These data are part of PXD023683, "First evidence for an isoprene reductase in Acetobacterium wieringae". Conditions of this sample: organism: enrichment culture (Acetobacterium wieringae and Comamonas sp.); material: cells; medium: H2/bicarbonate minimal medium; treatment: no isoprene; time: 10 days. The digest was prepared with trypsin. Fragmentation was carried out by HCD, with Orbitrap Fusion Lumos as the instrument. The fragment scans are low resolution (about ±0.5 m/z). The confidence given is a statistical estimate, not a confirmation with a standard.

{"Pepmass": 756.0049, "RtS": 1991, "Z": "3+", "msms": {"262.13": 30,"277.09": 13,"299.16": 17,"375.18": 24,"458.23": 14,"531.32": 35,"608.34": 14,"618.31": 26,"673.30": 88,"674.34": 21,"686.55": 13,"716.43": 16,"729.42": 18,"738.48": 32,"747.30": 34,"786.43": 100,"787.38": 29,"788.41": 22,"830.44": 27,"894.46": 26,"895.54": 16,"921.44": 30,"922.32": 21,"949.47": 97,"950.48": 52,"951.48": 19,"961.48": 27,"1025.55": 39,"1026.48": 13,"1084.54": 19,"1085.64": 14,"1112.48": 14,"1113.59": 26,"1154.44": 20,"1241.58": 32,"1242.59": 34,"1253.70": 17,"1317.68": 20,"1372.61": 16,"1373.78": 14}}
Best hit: TREGNDLYYEMM[Oxidation]ESGVIDK
Posterior probability: 98%
PTMs: oxidation on M12
Elemental formula: C95H148N24O36S2
Error: -0.0 ppm
Matched intensity: 70%
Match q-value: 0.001
What each peak is: y(2) 262.13, y(3) 375.18, y(5) 531.32, y(6) 618.31, y(7) 747.30, y(8) 894.46, y(9) 1025.55, y(10) 1154.44, y(11) 1317.68, b(6) 673.30, b(7) 786.43, b(8) 949.47, b(9) 1112.48, b(10) 1241.58, b(11) 1372.61, y(7)-H2O 729.42, a(8) 921.44, b(6) isotope 674.34, b(7) isotope 787.38, y(8) isotope 895.54, b(8) isotope 950.48, y(9) isotope 1026.48, b(11) isotope 1373.78